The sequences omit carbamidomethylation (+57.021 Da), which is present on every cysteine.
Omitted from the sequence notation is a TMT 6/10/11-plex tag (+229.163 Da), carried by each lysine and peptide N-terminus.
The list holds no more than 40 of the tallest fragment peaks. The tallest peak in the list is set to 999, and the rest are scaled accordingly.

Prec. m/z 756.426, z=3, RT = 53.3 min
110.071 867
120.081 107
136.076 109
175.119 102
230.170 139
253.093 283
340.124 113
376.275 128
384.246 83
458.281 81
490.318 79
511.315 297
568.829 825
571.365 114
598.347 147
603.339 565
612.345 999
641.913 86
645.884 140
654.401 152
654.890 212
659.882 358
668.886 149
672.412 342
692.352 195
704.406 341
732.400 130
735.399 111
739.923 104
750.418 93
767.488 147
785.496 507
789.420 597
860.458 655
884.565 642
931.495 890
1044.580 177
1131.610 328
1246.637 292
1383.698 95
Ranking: {"DLLTIVHDSIAAGGSGLSVGR": 0.99}
Mods: only the fixed ones
Calculated monoisotopic mass: 2266.2484 Da
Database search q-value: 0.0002
Source protein: 2-amino-3,7-dideoxy-D-threo-hept-6-ulosonate synthase (DQK91_05050, A0A6P1ZKA1)
Protein's organism: Oceanidesulfovibrio marinus
Observed mass: 2266.256 Da
Fragment assignments:
110.071 867 imm H
120.081 107 ?
136.076 109 ?
175.119 102 y1
230.170 139 intact tag
253.093 283 int. HD
340.124 113 int. HDS
376.275 128 ?
384.246 83 ?
458.281 81 b2
490.318 79 ?
511.315 297 b7^2
568.829 825 b8^2
571.365 114 b3
598.347 147 ?
603.339 565 b9-H2O^2
612.345 999 b9^2
641.913 86 ?
645.884 140 ?
654.401 152 b4-H2O
654.890 212 ?
659.882 358 b10-H2O^2
668.886 149 b10^2
672.412 342 b4
692.352 195 y15^2
704.406 341 b11^2
732.400 130 y8
735.399 111 ?
739.923 104 b12^2
750.418 93 p-H2O^3
767.488 147 b5-H2O
785.496 507 b5
789.420 597 y9
860.458 655 y10
884.565 642 b6
931.495 890 y11
1044.580 177 y12
1131.610 328 y13
1246.637 292 y14
1383.698 95 y15

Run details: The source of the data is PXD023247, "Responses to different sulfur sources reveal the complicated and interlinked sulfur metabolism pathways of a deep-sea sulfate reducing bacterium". The sample is from Oceanidesulfovibrio marinus. The sample: run type: fraction series; strain: CS1; material: cells. Digestion enzyme: trypsin. The mass spectrometer used was Q Exactive Plus, with HCD as the fragmentation method.